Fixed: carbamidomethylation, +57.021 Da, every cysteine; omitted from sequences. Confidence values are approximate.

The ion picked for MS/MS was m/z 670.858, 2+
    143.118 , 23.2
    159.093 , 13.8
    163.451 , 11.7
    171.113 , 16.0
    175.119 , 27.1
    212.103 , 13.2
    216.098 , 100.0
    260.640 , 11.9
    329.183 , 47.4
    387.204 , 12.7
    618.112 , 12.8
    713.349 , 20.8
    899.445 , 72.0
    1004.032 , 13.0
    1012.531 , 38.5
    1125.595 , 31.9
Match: SQLLSVTHNWR
Estimated confidence: confident, 99%
Alternatives: none
Elemental formula: C59H93N19O17; Monoisotopic mass: 1339.6997 Da; Share of listed intensity explained: 69%; Cleavages seen: 5 of 10; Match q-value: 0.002; From protein: NADH-quinone oxidoreductase subunit C (nuoC, Q1LPW1); Location: 81-91; Precursor neutral mass: 1339.701 Da; Cleavage: one end was not made by the enzyme; Stretches of unproven order: S1-Q2, S5-V6, T7-W10
Fragment assignments:
    143.118 , 23.2 = ?
    159.093 , 13.8 = Imm-W
    163.451 , 11.7 = ?
    171.113 , 16.0 = ?
    175.119 , 27.1 = y(1)
    212.103 , 13.2 = ?
    216.098 , 100.0 = b(2)
    260.640 , 11.9 = ?
    329.183 , 47.4 = b(3)
    387.204 , 12.7 = ?
    618.112 , 12.8 = ?
    713.349 , 20.8 = y(5)
    899.445 , 72.0 = y(7)
    1004.032 , 13.0 = ?
    1012.531 , 38.5 = y(8)
    1125.595 , 31.9 = ?

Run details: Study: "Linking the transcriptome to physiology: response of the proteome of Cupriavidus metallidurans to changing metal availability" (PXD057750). In terms of species, the sample is from Cupriavidus metallidurans CH34. Sample details: medium: Tris-buffered mineral salt medium with sodium gluconate. Proteolytic enzyme: trypsin. Data were collected with HCD fragmentation on Orbitrap Exploris 480.